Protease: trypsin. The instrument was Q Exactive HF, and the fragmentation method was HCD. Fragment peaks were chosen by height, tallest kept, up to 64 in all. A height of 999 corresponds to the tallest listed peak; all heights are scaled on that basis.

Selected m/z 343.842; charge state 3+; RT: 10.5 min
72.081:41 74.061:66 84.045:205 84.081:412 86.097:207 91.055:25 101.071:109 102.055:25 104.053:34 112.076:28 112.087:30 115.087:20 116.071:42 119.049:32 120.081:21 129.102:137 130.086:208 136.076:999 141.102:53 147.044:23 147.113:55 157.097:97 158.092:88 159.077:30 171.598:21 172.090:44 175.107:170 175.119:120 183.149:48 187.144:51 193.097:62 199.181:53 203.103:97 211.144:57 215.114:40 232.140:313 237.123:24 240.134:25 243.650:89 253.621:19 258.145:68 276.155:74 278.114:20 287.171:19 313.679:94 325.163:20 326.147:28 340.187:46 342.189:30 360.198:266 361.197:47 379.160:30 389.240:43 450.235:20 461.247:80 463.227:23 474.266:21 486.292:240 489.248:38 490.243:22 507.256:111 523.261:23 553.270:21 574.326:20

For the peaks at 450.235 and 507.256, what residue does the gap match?
Subtraction gives 57.021, which matches the residue mass of glycine (G) (57.021).

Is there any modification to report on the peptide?
No modifications to list.

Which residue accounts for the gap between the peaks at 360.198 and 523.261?
Measured gap 163.063 versus residue mass 163.063: a match to tyrosine (Y).

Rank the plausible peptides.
{"KTYGGYQGR": "very high, 99%"}

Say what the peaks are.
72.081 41 unassigned
74.061 66 imm. T
84.045 205 imm. Q-NH3
84.081 412 imm. K-NH3
86.097 207 unassigned
91.055 25 unassigned
101.071 109 imm. Q
102.055 25 unassigned
104.053 34 unassigned
112.076 28 unassigned
112.087 30 imm. R-NH3
115.087 20 unassigned
116.071 42 unassigned
119.049 32 unassigned
120.081 21 unassigned
129.102 137 unassigned
130.086 208 unassigned
136.076 999 imm. Y
141.102 53 unassigned
147.044 23 unassigned
147.113 55 unassigned
157.097 97 unassigned
158.092 88 y1-NH3
159.077 30 unassigned
171.598 21 unassigned
172.090 44 y3-NH3²⁺
175.107 170 unassigned
175.119 120 y1
183.149 48 unassigned
187.144 51 unassigned
193.097 62 unassigned
199.181 53 unassigned
203.103 97 unassigned
211.144 57 unassigned
215.114 40 y2-NH3
232.140 313 y2
237.123 24 unassigned
240.134 25 unassigned
243.650 89 unassigned
253.621 19 y4-NH3²⁺
258.145 68 unassigned
276.155 74 unassigned
278.114 20 int YGG
287.171 19 unassigned
313.679 94 unassigned
325.163 20 unassigned
326.147 28 unassigned
340.187 46 unassigned
342.189 30 y3-H2O
360.198 266 y3
361.197 47 unassigned
379.160 30 int TYGG
389.240 43 unassigned
450.235 20 b4
461.247 80 unassigned
463.227 23 unassigned
474.266 21 unassigned
486.292 240 unassigned
489.248 38 b5-H2O
490.243 22 unassigned
507.256 111 b5
523.261 23 y4
553.270 21 unassigned
574.326 20 unassigned

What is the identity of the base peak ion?
The signal at m/z 136.076 corresponds to imm. Y, namely the immonium ion of tyrosine.

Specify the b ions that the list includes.
b4 and b5.